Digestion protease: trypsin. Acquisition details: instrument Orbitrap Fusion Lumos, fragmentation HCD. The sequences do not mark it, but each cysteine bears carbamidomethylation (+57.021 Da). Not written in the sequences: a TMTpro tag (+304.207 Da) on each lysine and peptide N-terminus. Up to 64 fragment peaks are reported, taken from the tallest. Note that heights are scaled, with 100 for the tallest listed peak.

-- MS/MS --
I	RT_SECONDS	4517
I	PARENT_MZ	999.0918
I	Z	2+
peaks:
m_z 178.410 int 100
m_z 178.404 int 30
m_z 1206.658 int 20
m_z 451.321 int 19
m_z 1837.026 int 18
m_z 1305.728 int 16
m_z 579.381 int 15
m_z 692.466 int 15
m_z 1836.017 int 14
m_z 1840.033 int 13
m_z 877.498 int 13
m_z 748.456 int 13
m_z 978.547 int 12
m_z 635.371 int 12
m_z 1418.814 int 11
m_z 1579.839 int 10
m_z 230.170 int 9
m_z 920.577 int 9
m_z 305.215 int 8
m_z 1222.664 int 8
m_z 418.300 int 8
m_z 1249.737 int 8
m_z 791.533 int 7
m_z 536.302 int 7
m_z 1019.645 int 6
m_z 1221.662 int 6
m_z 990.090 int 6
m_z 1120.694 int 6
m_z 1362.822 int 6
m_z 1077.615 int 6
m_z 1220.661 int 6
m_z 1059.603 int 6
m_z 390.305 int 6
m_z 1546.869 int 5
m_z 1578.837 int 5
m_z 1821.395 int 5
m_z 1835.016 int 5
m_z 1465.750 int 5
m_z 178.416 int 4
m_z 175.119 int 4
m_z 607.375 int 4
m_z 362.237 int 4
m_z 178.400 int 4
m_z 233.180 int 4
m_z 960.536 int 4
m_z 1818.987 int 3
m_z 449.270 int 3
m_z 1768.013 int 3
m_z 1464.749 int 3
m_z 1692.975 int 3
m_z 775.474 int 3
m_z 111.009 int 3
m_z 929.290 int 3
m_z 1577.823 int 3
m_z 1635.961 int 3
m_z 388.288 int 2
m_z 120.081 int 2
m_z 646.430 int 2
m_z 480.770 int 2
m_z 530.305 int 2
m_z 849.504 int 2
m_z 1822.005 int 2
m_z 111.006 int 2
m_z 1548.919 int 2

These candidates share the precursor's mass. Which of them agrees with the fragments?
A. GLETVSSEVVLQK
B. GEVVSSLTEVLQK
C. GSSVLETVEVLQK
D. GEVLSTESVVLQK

C

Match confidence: very strong
Peak annotations: 305.215 intact tag, 362.237 b1, 449.270 b2, 451.321 y1, 536.302 b3, 579.381 y2, 607.375 a4, 635.371 b4, 692.466 y3, 748.456 b5, 791.533 y4, 849.504 a6, 877.498 b6, 920.577 y5, 960.536 b7-H2O, 978.547 b7, 990.090 prec-H2O²⁺, 1019.645 y6, 1059.603 b8-H2O, 1077.615 b8, 1120.694 y7, 1206.658 b9, 1249.737 y8, 1305.728 b10, 1362.822 y9, 1418.814 b11, 1546.869 b12, 1548.919 y11, 1635.961 y12